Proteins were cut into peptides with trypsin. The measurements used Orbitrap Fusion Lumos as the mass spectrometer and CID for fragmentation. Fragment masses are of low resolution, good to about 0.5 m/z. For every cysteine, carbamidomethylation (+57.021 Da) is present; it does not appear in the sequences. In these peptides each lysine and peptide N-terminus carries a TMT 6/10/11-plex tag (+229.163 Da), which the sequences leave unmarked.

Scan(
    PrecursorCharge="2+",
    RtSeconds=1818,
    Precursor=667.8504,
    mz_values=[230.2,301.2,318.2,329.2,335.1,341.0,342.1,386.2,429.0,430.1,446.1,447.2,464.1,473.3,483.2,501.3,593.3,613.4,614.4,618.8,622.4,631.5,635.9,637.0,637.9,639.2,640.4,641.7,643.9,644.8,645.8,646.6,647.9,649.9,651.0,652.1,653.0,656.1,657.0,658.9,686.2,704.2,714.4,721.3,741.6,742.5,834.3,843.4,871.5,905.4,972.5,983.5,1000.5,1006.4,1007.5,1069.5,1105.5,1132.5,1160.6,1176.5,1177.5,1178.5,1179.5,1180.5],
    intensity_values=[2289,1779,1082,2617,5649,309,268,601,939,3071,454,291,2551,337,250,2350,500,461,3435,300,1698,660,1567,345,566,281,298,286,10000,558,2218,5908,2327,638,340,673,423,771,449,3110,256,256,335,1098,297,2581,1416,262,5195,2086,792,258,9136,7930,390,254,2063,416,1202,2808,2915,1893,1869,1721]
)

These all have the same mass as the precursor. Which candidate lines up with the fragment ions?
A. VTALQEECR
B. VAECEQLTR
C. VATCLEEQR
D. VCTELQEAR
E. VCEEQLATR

Answer A: VTALQEECR. Matched b and y fragment ions: 15 for A, 4 for B, 5 for C, 3 for D and 4 for E.

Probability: 99%
Peaks accounted for:
mz,ion
335.1,y2
464.1,y3
593.3,y4
721.3,y5
834.3,y6
905.4,y7
1006.4,y8
329.2,b1
430.1,b2
501.3,b3
614.4,b4
742.5,b5
871.5,b6
1000.5,b7
1160.6,b8
318.2,y2-NH3
446.1,y3-H2O
704.2,y5-NH3
483.2,b3-H2O
983.5,b7-NH3
301.2,a1
473.3,a3
714.4,a5
843.4,a6
972.5,a7
1132.5,a8
658.9,p-H2O++
1007.5,y8 13C